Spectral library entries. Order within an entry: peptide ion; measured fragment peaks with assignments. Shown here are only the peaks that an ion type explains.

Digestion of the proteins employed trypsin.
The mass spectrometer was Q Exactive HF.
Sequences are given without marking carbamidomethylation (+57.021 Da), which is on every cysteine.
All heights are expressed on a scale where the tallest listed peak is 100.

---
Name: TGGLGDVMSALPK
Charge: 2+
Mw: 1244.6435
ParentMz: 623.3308
productMz: [86.097,104.053,129.102,130.086,131.081,141.066,147.113,159.076,198.086,216.098,226.154,228.134,244.165,286.139,290.114,301.186,329.182,343.161,357.251,515.317,646.359,745.424,860.459,917.471]
intensity: [100,6,28,11,6,2,19,20,2,46,7,6,32,3,2,10,3,2,5,5,7,4,3,12]
label: ["imm. L/I","imm. M","y1-H2O","y1-NH3","a2","b2-H2O","y1","b2","b3-H2O","b3","y2-H2O","GGL internal","y2","LGD internal","MSA internal","a4","b4","GLGD internal","y3","y5","y6","y7","y8","y9"]
Match confidence: confident, 99%